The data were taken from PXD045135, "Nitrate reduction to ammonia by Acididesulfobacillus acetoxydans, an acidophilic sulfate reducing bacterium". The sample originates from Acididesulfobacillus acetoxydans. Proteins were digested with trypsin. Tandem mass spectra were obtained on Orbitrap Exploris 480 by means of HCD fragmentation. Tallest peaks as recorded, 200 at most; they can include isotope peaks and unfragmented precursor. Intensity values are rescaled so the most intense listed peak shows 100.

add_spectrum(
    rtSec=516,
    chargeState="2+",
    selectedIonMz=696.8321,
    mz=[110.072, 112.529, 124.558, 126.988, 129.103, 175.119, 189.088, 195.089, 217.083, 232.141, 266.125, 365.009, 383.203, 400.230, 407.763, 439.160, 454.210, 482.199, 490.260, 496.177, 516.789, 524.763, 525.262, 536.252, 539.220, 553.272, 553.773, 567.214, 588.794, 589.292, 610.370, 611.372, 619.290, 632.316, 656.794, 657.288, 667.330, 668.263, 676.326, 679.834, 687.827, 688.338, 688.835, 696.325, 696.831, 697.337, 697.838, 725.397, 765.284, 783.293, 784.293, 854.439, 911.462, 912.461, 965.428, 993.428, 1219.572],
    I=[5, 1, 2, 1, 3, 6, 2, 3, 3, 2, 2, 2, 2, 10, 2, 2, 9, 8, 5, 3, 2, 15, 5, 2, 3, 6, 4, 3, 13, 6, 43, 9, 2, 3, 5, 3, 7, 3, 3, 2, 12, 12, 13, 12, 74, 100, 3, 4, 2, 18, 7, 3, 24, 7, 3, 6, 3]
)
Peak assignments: p++ iso1 = 697.337 | p++ = 696.831 | y6+ = 610.370 | y9+ = 911.462 | b8+ = 783.293 | y10++ = 524.763 | y12++ = 588.794 | p-H2O++ = 687.827 | y4+ = 400.230 | y6+ iso1 = 611.372 | b5+ = 482.199 | b8+ iso1 = 784.293 | y9+ iso1 = 912.461 | y12++ iso1 = 589.292 | y11++ = 553.272 | y1+ = 175.119 | b10+ = 993.428 | y10++ iso1 = 525.262 | immonium H = 110.072 | y11++ iso1 = 553.773 | y7+ = 725.397 | b2+ = 217.083 | internal GH = 195.089 | p++ iso2 = 697.838 | b7+ = 668.263 | b6+ = 539.220 | y8+ = 854.439 | y4-NH3+ = 383.203 | internal HGED = 439.160 | b8-H2O+ = 765.284 | internal AGH = 266.125 | a2+ = 189.088 | y2+ = 232.141
Possible sequences: {"SEAGHGEDPLPAGR": 0.99}
Mods: none
Formula: C57H89N19O22
Theoretical neutral mass: 1391.6430 Da
Mass error: +4.8 ppm
Explained intensity: 80%
Cleavages seen: 10 of 13
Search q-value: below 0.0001
From protein: ATP-dependent helicase/nuclease subunit A (addA, A0A8S0XXK1)
Position in protein: 1012-1025
Protein's organism: Acididesulfobacillus acetoxydans
Order not shown by the fragments: S1-E2, P9-L10, P11-A12